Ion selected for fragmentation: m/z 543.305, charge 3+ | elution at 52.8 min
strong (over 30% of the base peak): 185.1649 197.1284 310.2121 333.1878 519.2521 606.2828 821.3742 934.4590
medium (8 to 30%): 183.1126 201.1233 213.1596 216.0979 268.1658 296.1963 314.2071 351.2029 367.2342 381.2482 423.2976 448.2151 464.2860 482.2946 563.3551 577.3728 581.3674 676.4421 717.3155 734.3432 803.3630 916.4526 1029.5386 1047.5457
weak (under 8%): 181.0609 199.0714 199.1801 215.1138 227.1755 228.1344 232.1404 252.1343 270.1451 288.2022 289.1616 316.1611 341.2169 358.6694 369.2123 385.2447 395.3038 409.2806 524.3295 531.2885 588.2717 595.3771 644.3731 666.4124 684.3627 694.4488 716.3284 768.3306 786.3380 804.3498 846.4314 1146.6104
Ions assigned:
- y2, 232.1404
- y3, 333.1878
- y4, 448.2151
- y5, 519.2521
- y6, 606.2828
- y7, 734.3432
- y8, 821.3742
- y9, 934.4590
- y10, 1047.5457
- y11, 1146.6104
- b2, 213.1596
- b3, 314.2071
- b4, 385.2447
- b5, 482.2946
- b6, 581.3674
- b7, 694.4488
- y2-NH3, 215.1138
- y3-NH3, 316.1611
- y4-NH3^2+, 216.0979
- y6-H2O, 588.2717
- y7-H2O, 716.3284
- y7-NH3, 717.3155
- y7-H2O^2+, 358.6694
- y8-H2O, 803.3630
- y8-NH3, 804.3498
- y9-H2O, 916.4526
- y10-H2O, 1029.5386
- b3-H2O, 296.1963
- b4-H2O, 367.2342
- b5-H2O, 464.2860
- b6-H2O, 563.3551
- b7-H2O, 676.4421
- a2, 185.1649
- int VT-H2O, 183.1126
- int PV, 197.1284
- int LL-CO, 199.1801
- int VT, 201.1233
- int LL, 227.1755
- int TAP-H2O, 252.1343
- int APV, 268.1658
- int TAP, 270.1451
- int PVL, 310.2121
- int VTAP, 369.2123
- int APVL, 381.2482
- int PVLL, 423.2976
Candidates, best first: {"LVTAPVLLSQSADTGR": "99%"}
Modifications: none | Elemental formula: C70H122N20O24 | Calculated mass: 1626.8941 Da | Matched intensity: 89% | Cleavages seen: 13 of 15 | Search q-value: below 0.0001 | Organism: Leishmania mexicana | Measured neutral mass: 1626.893 Da | Residues the ladder does not order: L1-V2, G15-R16

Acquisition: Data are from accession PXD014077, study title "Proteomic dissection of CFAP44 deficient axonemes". In terms of species, the sample is from Leishmania mexicana MHOM/GT/2001/U1103. Conditions of this sample: strain: MHOM/GT/2001/U1103 Cas9 T7; material: flagellar skeletons (axonemes) of promastigotes; genotype: parental (Cas9 T7); extract: detergent- and salt-insoluble flagellar skeleton fraction. Proteolysis was carried out with trypsin. Mass spectrometer Q Exactive, fragmentation HCD.